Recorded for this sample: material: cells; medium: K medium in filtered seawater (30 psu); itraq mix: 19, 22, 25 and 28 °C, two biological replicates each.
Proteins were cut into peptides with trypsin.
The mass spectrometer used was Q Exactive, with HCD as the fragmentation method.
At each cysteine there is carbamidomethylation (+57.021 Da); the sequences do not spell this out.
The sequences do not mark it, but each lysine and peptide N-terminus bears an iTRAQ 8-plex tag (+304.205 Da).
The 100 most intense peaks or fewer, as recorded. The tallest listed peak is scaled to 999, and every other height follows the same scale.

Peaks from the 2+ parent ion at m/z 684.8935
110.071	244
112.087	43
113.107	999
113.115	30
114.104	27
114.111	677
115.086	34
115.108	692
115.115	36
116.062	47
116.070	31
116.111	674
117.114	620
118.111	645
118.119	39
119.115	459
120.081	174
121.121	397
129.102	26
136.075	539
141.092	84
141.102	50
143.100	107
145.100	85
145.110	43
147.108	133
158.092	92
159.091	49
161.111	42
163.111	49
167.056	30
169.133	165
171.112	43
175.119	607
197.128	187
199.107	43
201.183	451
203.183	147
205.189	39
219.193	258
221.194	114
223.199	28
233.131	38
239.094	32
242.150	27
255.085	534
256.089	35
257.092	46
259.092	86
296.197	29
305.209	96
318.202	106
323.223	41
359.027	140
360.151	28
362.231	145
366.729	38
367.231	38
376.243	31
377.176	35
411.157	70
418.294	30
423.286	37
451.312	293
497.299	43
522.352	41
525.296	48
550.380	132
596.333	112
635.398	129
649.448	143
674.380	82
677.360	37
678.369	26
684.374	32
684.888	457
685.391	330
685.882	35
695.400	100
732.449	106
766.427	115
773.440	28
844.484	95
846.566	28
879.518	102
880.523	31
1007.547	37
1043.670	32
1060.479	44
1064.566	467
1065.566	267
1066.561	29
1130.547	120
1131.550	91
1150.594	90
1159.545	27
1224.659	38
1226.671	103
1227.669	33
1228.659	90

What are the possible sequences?
GYAVALISDR
Confidence: high

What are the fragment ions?
175.119,y1
377.176,y3
674.380,y6
773.440,y7
844.484,y8
1007.547,y9
362.231,b1
525.296,b2
596.333,b3
695.400,b4
766.427,b5
879.518,b6
158.092,y1-NH3
360.151,y3-NH3
497.299,a2
684.888,prec++
242.150,int(AVA)
112.087,immonium R-NH3
136.075,immonium Y
305.209,whole tag
113.107,tag reporter
113.115,tag reporter
114.104,tag reporter
114.111,tag reporter
115.108,tag reporter
115.115,tag reporter
116.111,tag reporter
117.114,tag reporter
118.111,tag reporter
118.119,tag reporter
119.115,tag reporter
121.121,tag reporter
685.391,prec++ isotope
880.523,b6 isotope

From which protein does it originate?
RNA helicase (PCOR1329_LOCUS33991, A0ABN9SZB0, Prorocentrum cordatum), residues 466 to 475 (not unique: other genes encoding it, 2).